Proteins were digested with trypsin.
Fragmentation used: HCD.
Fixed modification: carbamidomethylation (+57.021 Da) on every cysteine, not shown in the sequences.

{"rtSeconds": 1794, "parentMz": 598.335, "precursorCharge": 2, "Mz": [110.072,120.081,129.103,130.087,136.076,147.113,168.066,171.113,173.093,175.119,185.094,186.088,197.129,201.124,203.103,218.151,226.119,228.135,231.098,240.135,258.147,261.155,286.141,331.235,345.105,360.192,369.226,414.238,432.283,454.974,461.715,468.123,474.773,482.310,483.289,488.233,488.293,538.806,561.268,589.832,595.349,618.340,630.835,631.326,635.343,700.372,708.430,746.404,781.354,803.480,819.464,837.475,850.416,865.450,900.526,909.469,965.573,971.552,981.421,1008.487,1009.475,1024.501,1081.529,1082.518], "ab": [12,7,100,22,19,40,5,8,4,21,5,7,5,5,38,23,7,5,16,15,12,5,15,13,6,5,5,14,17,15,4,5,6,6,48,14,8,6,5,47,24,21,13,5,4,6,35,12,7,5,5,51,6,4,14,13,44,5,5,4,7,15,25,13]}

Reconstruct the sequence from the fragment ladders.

The neutral mass is 1194.655 Da for the 2+ precursor at m/z 598.335.

y ladder from the C-terminus, baseline water + proton = 19.018:
y1 147.113: +128.095 = K
y2 218.151: +71.038 = A
y3 331.235: +113.084 = L/I
y4 432.283: +101.048 = T
y5 595.349: +163.066 = Y
y6 708.430: +113.081 = L/I
y7 837.475: +129.045 = E
y8 965.573: +128.098 = K
What remains between the final y ion and the whole peptide (MH+)? 230.09 = a gap that may be E + T, or M + V (this step gives no order)

b ions: N-terminus first, starting mass one proton (1.007):
b2 231.098: +230.091 = a gap that may be E + T, or M + V (this step gives no order)
b4 488.233: +257.135 = a gap that may be A + W, or E + K, or R + T (this step gives no order)

What the steps support is (230.091 Da)KELYTLAK; they leave the rest open. L = Leu or Ile.

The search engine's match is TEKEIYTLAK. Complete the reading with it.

TE accounts for the 230.091 gap (calc. 230.090).
Whole peptide: calculated 1194.650 Da, measured 1194.655.

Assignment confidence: high, 99%
Fragment ions: 147.11 -> y1+ | 218.15 -> y2+ | 331.24 -> y3+ | 432.28 -> y4+ | 595.35 -> y5+ | 708.43 -> y6+ | 837.48 -> y7+ | 965.57 -> y8+ | 483.29 -> y8++ | 231.10 -> b2+ | 488.23 -> b4+ | 129.10 -> y1-H2O+ | 130.09 -> y1-NH3+ | 201.12 -> y2-NH3+ | 819.46 -> y7-H2O+ | 474.77 -> y8-NH3++ | 538.81 -> y9-H2O++ | 203.10 -> a2+ | 240.14 -> EK-H2O internal | 258.15 -> EK internal | 136.08 -> imm. Y